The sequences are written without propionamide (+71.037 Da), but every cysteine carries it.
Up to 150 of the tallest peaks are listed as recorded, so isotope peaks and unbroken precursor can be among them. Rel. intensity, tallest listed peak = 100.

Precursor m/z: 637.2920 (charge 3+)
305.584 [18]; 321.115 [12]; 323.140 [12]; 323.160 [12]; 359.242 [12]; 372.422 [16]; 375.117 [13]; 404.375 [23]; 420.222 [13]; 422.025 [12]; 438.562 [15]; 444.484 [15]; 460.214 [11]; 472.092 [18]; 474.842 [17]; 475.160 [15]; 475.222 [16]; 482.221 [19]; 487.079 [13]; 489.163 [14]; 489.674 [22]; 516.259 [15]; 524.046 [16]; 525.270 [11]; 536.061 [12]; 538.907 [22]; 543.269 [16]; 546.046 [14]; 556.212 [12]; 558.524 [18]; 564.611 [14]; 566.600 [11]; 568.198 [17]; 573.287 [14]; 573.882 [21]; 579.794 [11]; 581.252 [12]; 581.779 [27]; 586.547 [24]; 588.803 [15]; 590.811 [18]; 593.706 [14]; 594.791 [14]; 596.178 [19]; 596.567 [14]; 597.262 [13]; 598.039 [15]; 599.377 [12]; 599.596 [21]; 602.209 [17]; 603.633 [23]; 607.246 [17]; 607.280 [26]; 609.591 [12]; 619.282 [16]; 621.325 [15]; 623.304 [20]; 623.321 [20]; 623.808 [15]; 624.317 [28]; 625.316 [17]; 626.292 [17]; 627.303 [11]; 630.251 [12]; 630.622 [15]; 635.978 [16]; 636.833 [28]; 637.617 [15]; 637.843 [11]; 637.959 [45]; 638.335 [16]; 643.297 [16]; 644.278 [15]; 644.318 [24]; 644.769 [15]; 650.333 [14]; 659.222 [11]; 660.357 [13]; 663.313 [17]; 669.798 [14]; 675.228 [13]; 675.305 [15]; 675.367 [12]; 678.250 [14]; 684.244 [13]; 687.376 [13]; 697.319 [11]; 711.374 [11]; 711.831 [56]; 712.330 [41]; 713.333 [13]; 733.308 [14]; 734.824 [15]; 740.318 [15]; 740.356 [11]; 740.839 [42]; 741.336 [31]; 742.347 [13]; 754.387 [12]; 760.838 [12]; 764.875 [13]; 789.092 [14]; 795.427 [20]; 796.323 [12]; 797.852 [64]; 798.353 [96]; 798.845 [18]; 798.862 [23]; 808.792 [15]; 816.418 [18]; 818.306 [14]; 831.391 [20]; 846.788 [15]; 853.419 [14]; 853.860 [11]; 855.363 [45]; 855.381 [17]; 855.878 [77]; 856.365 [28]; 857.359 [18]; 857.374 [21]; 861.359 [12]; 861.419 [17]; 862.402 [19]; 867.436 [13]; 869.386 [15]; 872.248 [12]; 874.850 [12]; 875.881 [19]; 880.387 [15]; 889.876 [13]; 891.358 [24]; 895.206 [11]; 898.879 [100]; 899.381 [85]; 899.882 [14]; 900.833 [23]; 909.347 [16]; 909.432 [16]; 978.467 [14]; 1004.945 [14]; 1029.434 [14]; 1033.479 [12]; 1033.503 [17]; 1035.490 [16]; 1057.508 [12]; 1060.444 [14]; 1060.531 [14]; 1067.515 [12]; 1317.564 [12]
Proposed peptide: ISDN[+0.9840]GPYECHVGIYDR (prob. 0.60)
Precursor neutral mass: 1908.854 Da
Fragment assignments: 623.321 is y5 | 1033.503 is y8 | 581.779 is y9++ | 663.313 is y10++ | 711.831 is y11++ | 740.356 is y12++ | 797.852 is y13++ | 855.363 is y14++ | 898.879 is y15++ | 599.596 is y15+++ | 644.278 is b11++ | 889.876 is y15-H2O++ | 712.330 is y11++ isotope | 798.353 is y13++ isotope | 899.381 is y15++ isotope | 899.882 is y15++ 2nd isotope

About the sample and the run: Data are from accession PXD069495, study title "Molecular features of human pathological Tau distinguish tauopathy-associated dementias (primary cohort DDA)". Species sampled: Homo sapiens. Sample details: material: cerebral cortex; clinical group: chronic traumatic encephalopathy; extract: sarkosyl-insoluble fraction. Proteins were digested with trypsin. The measurements were made on timsTOF Pro.